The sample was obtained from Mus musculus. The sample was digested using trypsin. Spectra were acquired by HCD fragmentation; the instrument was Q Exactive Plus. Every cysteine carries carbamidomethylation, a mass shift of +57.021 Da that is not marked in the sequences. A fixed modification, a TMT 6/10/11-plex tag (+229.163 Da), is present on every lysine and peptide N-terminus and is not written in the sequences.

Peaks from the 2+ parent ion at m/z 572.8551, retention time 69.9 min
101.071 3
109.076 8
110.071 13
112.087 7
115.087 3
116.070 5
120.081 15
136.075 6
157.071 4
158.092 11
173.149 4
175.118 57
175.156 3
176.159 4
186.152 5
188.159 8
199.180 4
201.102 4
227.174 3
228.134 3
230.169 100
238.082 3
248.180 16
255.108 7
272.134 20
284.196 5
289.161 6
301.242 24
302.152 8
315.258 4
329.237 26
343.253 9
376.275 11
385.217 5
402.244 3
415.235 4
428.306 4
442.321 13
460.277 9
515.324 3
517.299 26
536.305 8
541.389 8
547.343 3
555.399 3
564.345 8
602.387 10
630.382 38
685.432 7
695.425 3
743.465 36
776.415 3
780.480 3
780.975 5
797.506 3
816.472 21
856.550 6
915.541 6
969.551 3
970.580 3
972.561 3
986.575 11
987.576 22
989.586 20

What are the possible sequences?
VMGILINR
Reliability: 99%

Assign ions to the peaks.
immonium R-17 (112.09) | y1-17 (158.09) | y1 (175.12) | internal IL-28 (199.18) | internal IL (227.17) | internal IN (228.13) | whole tag (230.17) | y2-17 (272.13) | internal GIL (284.20) | y2 (289.16) | a1 (301.24) | internal MGI (302.15) | b1 (329.24) | y3-17 (385.22) | y3 (402.24) | internal MGIL (415.24) | b2 (460.28) | y4 (515.32) | b3 (517.30) | p-17^2 (564.35) | a4 (602.39) | b4 (630.38) | y6 (685.43) | b5 (743.47) | y7 (816.47) | b6 (856.55)

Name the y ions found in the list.
y1, y2, y3, y4, y6 and y7.